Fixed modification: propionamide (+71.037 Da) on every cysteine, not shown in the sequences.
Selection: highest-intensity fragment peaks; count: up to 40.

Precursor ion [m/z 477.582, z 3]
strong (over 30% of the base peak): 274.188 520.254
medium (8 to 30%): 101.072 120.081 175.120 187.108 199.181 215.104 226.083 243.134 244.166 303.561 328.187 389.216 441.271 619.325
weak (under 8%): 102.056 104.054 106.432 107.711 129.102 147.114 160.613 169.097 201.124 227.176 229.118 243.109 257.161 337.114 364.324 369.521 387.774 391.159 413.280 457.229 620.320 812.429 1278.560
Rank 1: VDILENQVMDVR, probability 0.70 or VDLLENQVMDVR, probability 0.30
These differ only by I and L, which have the same mass.
Matched peaks, taking the likeliest candidate:
274.19: y2
520.25: y4
619.33: y5
328.19: b3
389.22: y3
215.10: b2
175.12: y1
243.13: int. LE
101.07: imm Q
199.18: int. IL-CO
187.11: a2
441.27: b4
201.12: int. DI-CO
104.05: imm M
243.11: int. NQ
227.18: int. IL
812.43: b7
413.28: a4
229.12: int. DI
102.06: imm E
257.16: y2-NH3

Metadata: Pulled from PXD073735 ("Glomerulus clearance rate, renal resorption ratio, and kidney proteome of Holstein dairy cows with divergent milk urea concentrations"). Organism: Bos taurus. Sample details: strain: German Holstein; material: kidney cortex and medulla; medium: total mixed ration, 15% crude protein. Proteins were cut into peptides with trypsin. Instrument = Q Exactive HF.